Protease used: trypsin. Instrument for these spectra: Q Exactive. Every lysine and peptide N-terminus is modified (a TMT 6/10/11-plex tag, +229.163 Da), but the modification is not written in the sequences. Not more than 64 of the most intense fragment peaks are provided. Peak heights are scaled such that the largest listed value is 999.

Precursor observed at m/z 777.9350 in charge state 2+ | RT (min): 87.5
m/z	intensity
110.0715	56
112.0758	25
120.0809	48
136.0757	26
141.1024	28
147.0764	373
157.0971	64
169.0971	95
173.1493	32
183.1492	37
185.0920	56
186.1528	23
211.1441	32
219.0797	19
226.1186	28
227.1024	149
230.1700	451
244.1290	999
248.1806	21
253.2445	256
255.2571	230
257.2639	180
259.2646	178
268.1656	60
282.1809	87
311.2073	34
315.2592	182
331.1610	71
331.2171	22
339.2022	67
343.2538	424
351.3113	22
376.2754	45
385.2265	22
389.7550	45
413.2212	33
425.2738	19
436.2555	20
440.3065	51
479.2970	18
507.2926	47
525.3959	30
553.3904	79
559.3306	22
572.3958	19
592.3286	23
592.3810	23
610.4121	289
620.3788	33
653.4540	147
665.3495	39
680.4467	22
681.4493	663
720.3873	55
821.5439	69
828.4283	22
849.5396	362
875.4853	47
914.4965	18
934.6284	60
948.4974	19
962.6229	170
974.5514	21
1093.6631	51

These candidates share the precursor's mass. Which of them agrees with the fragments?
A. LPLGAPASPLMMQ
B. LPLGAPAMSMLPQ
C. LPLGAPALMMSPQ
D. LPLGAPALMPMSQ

Best fit: C
Ion types: b and y; matched: 7 for A, 8 for B, 11 for C and 9 for D.

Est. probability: 0.99
Matched peaks: y2 = 244.1290, b5 = 681.4493, tag ion = 230.1700, b1 = 343.2538, y1 = 147.0764, b7 = 849.5396, b4 = 610.4121, a1 = 315.2592, b8 = 962.6229, y2-NH3 = 227.1024, a5 = 653.4540, int AP = 169.0971, int PAL = 282.1809, b3 = 553.3904, y3 = 331.1610, a7 = 821.5439, int PLGA = 339.2022, int SP-CO = 157.0971, a8 = 934.6284, int PLG = 268.1656, int SP = 185.0920, b2 = 440.3065, b9 = 1093.6631, int PLGAPA = 507.2926, int PL-CO = 183.1492, int PALM = 413.2212, int PL = 211.1441, a3 = 525.3959, int AP-CO = 141.1024, y2-H2O = 226.1186, int PLGAP = 436.2555, int MS = 219.0797